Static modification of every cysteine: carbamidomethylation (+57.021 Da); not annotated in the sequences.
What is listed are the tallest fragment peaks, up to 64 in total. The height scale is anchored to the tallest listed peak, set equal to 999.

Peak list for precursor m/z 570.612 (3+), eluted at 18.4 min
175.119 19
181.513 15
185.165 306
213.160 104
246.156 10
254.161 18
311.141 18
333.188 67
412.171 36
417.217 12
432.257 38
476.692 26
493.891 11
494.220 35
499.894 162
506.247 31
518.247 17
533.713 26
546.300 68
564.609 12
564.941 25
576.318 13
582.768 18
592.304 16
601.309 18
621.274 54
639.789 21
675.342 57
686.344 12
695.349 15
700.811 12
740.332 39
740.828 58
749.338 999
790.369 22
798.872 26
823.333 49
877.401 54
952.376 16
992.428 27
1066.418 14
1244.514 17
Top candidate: LVPRHDDSDENVSAR, confident
Monoisotopic mass: 1708.8129 Da | Matched intensity: 88% | Protein: adenylate kinase (CHLRE_12g519950v5, A0A2K3D425) | Protein positions: 1403-1417 | Measured neutral mass: 1708.814 Da | Residues the ladder does not order: H5-D6
Annotated peaks:
y1	175.119
y2	246.156
y3	333.188
y4	432.257
y5	546.300
y6	675.342
y7	790.369
y8	877.401
y9	992.428
y11	1244.514
y12^2+	700.811
y13^2+	749.338
y13^3+	499.894
y14^2+	798.872
b2	213.160
b7^2+	417.217
b9^2+	518.247
b10^2+	582.768
b11^2+	639.789
y13-H2O^2+	740.332
y13-NH3^2+	740.828
a2	185.165
prec-H2O^3+	564.609
prec-NH3^3+	564.941
int. PR	254.161
int. PRHD	506.247
int. PRHDD	621.274

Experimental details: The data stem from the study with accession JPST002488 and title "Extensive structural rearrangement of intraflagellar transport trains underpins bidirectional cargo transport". Material from Chlamydomonas reinhardtii was analysed. The sample: strain: CC-4422 (dhc1b-3, mt+); genotype: dhc1b-3 temperature-sensitive dynein-2 heavy chain mutant; material: cilia; treatment: 34 °C for 10 hours, in situ DSSO cross-linking; medium: Tris-acetate-phosphate (TAP); extract: DSSO cross-linked peptides, size exclusion chromatography fraction; fraction: SEC B12. enzyme=trypsin. The instrument used was Orbitrap Eclipse.